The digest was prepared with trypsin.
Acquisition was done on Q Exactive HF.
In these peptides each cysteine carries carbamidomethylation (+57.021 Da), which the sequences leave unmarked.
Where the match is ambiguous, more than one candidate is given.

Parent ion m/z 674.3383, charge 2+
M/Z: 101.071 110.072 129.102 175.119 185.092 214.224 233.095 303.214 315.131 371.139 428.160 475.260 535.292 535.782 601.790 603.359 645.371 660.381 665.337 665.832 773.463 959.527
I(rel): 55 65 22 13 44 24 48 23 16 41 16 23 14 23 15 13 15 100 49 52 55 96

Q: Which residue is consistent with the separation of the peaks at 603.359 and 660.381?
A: The spacing of 57.022 matches glycine (G), whose residue mass is 57.021.

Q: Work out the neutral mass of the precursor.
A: Take the m/z, subtract 1.00728, multiply what remains by 2, and you get 1346.662 Da.

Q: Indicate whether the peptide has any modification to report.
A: No, none to report.

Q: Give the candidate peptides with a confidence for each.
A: EMQGELGKGDRK, 0.99

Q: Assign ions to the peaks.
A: y(6) (660.381), y(9) (959.527), imm Q (101.071), y(7) (773.463), p-NH3 2+ (665.832), p-H2O 2+ (665.337), a(2) (233.095), b(3)-H2O (371.139), y(4) (475.260), y(2) (303.214), y(10)-NH3 2+ (535.782), y(1)-H2O (129.102), b(4)-H2O (428.160), int(QGE) (315.131), y(10)-H2O 2+ (535.292), y(5) (603.359)

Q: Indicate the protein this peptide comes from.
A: NTR domain-containing protein (DPMN_187031, A0A9D4DN93), residues 940 to 951; number of other genes with the same peptide: 1.